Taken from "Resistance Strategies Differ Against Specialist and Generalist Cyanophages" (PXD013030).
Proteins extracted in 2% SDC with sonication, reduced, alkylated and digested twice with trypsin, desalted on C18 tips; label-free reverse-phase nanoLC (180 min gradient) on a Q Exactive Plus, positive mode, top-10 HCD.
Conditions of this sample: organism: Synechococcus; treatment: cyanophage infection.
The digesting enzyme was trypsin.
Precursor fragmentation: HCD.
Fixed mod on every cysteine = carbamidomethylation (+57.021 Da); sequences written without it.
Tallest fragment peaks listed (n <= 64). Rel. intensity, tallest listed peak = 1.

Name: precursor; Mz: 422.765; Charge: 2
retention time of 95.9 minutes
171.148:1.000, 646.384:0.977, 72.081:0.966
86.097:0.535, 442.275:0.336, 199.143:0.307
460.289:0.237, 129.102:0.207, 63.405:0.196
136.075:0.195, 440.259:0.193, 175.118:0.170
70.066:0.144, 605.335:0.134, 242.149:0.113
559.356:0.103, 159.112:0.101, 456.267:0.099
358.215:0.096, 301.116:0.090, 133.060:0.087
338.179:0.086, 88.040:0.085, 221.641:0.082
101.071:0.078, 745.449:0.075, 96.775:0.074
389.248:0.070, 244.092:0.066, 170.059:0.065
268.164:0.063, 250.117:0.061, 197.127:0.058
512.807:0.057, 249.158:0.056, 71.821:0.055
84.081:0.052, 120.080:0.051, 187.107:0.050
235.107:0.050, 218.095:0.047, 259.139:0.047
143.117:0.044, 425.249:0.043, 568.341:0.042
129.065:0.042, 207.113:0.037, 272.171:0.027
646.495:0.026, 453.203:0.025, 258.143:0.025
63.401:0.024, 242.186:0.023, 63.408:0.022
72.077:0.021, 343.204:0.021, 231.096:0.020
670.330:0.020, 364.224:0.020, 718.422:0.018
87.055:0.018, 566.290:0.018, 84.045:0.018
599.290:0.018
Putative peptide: VVSVALTR
Probability correct: 99%
Molecular formula: C37H69N11O11 | Monoisotopic mass: 843.5178 Da | Bonds covered: 6 of 7 | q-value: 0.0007 | Observed mass: 843.515 Da | Order not shown by the fragments: L6-T7
Peaks accounted for: 72.081 imm(V); 86.097 imm(L/I); 159.112 internal VS-CO; 171.148 a(2)+; 175.118 y(1)+; 187.107 internal VS; 199.143 b(2)+; 221.641 y(4)-H2O++; 258.143 internal SVA; 259.139 y(2)-NH3+; 268.164 b(3)-H2O+; 364.224 y(7)-H2O++; 389.248 y(3)+; 442.275 y(4)-H2O+; 460.289 y(4)+; 559.356 y(5)+; 646.384 y(6)+; 745.449 y(7)+